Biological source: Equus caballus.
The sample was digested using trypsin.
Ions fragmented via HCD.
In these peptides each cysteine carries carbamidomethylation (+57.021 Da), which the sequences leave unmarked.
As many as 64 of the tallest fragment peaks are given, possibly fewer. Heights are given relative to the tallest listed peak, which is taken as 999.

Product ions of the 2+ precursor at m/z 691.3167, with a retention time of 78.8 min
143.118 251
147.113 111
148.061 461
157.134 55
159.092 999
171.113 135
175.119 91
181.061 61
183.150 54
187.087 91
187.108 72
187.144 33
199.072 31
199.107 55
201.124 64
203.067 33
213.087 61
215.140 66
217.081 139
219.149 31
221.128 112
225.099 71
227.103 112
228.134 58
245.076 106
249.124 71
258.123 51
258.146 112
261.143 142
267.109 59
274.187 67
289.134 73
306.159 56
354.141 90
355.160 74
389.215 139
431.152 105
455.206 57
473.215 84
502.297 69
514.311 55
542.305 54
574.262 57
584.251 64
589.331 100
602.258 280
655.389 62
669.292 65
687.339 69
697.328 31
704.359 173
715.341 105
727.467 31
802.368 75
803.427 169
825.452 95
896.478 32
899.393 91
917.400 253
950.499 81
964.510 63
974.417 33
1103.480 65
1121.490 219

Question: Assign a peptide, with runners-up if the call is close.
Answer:
  TFSHELSDFGLE (prob. 99%)

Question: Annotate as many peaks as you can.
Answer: 148.061 (y1) | 261.143 (y2) | 249.124 (b2) | 473.215 (b4) | 602.258 (b5) | 715.341 (b6) | 802.368 (b7) | 917.400 (b8) | 1121.490 (b10) | 455.206 (b4-H2O) | 584.251 (b5-H2O) | 697.328 (b6-H2O) | 899.393 (b8-H2O) | 1103.480 (b10-H2O) | 221.128 (a2) | 574.262 (a5) | 354.141 (internal SHE)

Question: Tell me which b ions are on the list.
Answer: b2, b4, b5, b6, b7, b8 and b10.